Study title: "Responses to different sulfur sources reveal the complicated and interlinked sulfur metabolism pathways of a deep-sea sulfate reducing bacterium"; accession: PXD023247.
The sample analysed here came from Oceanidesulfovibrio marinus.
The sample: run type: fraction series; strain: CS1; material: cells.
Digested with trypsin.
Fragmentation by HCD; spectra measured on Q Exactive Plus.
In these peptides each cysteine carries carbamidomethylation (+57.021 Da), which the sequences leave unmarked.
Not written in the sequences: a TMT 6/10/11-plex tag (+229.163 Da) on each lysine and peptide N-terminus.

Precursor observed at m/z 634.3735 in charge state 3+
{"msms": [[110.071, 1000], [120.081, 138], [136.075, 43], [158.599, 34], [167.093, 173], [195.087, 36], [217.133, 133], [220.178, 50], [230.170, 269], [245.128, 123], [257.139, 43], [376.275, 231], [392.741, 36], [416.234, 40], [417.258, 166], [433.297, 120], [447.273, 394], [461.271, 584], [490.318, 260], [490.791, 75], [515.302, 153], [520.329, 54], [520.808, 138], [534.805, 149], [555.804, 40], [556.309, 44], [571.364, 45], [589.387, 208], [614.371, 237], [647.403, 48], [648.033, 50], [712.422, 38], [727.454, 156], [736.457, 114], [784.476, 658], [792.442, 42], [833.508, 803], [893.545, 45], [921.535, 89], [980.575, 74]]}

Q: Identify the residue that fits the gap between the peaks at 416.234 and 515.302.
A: For a gap of 99.068, the match is valine (V), with residue mass 99.068.

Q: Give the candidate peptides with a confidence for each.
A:
  DAVVIGHFPFVNK (confidence 99%)

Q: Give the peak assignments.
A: 376.275: y1 +K | 490.318: y2 +N | 589.387: y3 +V | 736.457: y4 +F | 833.508: y5 +P | 417.258: y5^2 | 980.575: y6 +F | 490.791: y6^2 | 416.234: b2 +DA | 515.302: b3 +V | 614.371: b4 +V | 727.454: b5 +I | 784.476: b6 +G | 921.535: b7 +H | 461.271: b7^2 | 534.805: b8^2 +F | 893.545: a7 | 167.093: GH-CO internal | 195.087: GH internal | 217.133: FP-CO internal | 245.128: FP internal | 110.071: immonium H | 120.081: immonium F | 230.170: cleaved tag

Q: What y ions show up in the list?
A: y1, y2, y3, y4, y5 and y6.

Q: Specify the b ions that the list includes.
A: b2, b3, b4, b5, b6, b7 and b8.